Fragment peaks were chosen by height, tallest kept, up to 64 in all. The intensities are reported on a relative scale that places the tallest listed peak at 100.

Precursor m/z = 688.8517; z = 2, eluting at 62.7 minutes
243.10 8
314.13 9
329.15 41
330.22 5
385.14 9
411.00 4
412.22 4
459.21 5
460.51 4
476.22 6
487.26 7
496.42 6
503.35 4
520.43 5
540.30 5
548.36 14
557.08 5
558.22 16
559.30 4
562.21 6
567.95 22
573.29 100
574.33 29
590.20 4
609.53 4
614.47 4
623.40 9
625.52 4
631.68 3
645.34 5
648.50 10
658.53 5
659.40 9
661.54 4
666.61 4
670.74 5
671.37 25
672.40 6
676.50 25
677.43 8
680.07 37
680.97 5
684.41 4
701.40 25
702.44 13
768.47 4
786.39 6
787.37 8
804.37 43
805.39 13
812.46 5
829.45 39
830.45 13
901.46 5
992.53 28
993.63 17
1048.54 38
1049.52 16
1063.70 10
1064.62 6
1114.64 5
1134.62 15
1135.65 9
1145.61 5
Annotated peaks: 329.15 is y3+ +PGR, 476.22 is y4+ +F, 573.29 is y5+ +P, 701.40 is y6+ +Q, 829.45 is y7+ +Q, 992.53 is y8+ +Y, 1063.70 is y9+ +A, 1134.62 is y10+ +A, 567.95 is y10++, 243.10 is b2+ +LE, 314.13 is b3+ +A, 385.14 is b4+ +A, 548.36 is b5+ +Y, 676.50 is b6+ +Q, 804.37 is b7+ +Q, 901.46 is b8+ +P, 1048.54 is b9+ +F, 1145.61 is b10+ +P, 459.21 is y4-NH3+, 684.41 is y6-NH3+, 812.46 is y7-NH3+, 623.40 is y11-H2O++, 659.40 is b6-NH3+, 786.39 is b7-H2O+, 787.37 is b7-NH3+, 520.43 is a5+, 680.07 is p-H2O++, 574.33 is y5+ 13C, 677.43 is b6+ 13C, 702.44 is y6+ 13C, 805.39 is b7+ 13C, 830.45 is y7+ 13C, 993.63 is y8+ 13C, 1049.52 is b9+ 13C, 1064.62 is y9+ 13C, 1135.65 is y10+ 13C
Candidate sequences:
* LEAAYQQPFPGR (confidence 99%)
Elemental formula: C63H93N17O18 | Matched intensity: 80% | Cleavages seen: 9 of 11 | Protein: Probable D-serine dehydratase (dsdA, P54555) | Location: 90-101

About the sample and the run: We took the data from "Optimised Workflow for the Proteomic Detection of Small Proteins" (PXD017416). The origin of the sample is Bacillus subtilis subsp. subtilis str. 168. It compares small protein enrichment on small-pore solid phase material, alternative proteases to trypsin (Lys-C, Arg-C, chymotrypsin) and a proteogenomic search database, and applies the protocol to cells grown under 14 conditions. Experimental condition: strain: 168 trp+; material: cells; extract: trypsin digest; method: LTQ Orbitrap Elite, CID. The peptides result from digestion with trypsin. MS2 fragmentation method: CID. The fragment scans are low resolution (about ±0.5 m/z).